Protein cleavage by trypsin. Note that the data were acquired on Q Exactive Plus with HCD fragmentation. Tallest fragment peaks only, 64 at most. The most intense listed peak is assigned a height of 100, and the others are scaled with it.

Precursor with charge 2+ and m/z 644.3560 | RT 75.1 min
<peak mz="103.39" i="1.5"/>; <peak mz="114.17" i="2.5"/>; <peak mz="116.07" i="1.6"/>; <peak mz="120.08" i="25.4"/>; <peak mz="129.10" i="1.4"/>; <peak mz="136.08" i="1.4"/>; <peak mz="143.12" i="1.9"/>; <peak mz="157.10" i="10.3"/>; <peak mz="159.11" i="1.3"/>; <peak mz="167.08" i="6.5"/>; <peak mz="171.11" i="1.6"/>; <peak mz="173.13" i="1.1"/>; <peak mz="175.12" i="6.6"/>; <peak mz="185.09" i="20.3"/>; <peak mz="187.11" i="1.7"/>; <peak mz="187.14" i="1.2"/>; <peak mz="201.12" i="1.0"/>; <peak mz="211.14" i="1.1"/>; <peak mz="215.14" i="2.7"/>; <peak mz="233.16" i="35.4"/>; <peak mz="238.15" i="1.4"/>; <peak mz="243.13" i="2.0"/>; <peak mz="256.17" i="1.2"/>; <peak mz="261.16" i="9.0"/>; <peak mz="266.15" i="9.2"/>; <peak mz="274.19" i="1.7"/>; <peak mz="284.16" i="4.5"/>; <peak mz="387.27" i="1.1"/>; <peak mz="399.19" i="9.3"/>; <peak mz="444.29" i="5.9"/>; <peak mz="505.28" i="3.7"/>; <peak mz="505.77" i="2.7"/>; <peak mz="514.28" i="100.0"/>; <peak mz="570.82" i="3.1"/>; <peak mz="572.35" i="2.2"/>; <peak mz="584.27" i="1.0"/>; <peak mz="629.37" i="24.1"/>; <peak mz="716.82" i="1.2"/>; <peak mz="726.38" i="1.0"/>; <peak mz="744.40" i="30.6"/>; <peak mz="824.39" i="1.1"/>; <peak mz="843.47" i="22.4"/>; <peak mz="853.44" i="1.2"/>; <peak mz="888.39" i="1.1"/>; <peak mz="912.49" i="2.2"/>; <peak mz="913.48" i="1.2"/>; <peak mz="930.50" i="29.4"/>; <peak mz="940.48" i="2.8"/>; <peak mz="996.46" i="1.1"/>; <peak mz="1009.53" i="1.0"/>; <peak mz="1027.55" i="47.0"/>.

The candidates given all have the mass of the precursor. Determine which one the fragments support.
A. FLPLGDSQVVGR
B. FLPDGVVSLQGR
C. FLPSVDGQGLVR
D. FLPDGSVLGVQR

FLPSVDGQGLVR, labeled C.

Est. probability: 99%
Peak labels:
- imm. F, 120.08
- int GL-CO, 143.12
- int PS-CO, 157.10
- int SV-CO, 159.11
- int PS-H2O, 167.08
- int GL, 171.11
- y1, 175.12
- int PS, 185.09
- int SV, 187.11
- int LP, 211.14
- a2, 233.16
- b2, 261.16
- int PSV-H2O, 266.15
- y2, 274.19
- int PSV, 284.16
- y3, 387.27
- int PSVD, 399.19
- y4, 444.29
- y10-H2O(2+), 505.28
- y10-NH3(2+), 505.77
- y10(2+), 514.28
- y11(2+), 570.82
- y5, 572.35
- int PSVDGQ, 584.27
- y6, 629.37
- y7, 744.40
- y8, 843.47
- y9-H2O, 912.49
- y9-NH3, 913.48
- y9, 930.50
- y10-H2O, 1009.53
- y10, 1027.55